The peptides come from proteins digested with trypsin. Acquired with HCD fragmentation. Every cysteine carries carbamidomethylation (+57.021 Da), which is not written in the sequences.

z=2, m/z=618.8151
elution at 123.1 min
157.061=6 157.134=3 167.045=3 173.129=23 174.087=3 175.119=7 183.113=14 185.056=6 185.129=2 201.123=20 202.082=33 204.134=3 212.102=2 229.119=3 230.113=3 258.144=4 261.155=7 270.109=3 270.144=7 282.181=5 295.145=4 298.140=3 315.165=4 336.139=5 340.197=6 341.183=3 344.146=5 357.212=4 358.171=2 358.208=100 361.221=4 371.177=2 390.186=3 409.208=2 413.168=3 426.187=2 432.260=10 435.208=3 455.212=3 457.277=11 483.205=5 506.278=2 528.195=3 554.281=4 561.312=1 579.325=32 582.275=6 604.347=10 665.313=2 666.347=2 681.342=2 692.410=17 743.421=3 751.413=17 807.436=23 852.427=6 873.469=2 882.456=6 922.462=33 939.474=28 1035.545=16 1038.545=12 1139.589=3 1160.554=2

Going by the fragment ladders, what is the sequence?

Taking the precursor at m/z 618.8151 with its charge of 2+, we get a neutral mass of 1235.616 Da.

From a start of water plus a proton (19.018), the y ions read from the C-terminal end:
y1 175.119: +156.101 = R
y3 361.221: +186.102 = maybe S + V; order not shown
y4 432.260: +71.039 = A
y5 579.325: +147.065 = F
y6 692.410: +113.085 = L/I
y7 807.436: +115.026 = D
y8 922.462: +115.026 = D
y9 1035.545: +113.083 = L/I
Subtract the last y ion from the whole peptide (MH+): 201.08 = maybe N + S; order not shown

From a start of one proton (1.007), the b ions read from the N-terminal end:
b2 202.082: +201.075 = maybe N + S; order not shown
b3 315.165: +113.083 = L/I

Partial sequence: [gap 201.075]LDDLFA[gap 186.102]R. L is written for L/I.

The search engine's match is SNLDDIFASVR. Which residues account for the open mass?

201.075 = SN (calculated 201.075)
186.102 = SV (calculated 186.100)
The peptide's calculated mass is 1235.615 Da.

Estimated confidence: high
Annotated peaks:
- a2, 174.087
- y1, 175.119
- b2-NH3, 185.056
- b2, 202.082
- int ASV, 258.144
- b3-NH3, 298.140
- b3, 315.165
- int LDD, 344.146
- y3, 361.221
- b4-NH3, 413.168
- y4, 432.260
- b5-NH3, 528.195
- y5-H2O, 561.312
- y5, 579.325
- y6, 692.410
- y7, 807.436
- y8, 922.462
- y9, 1035.545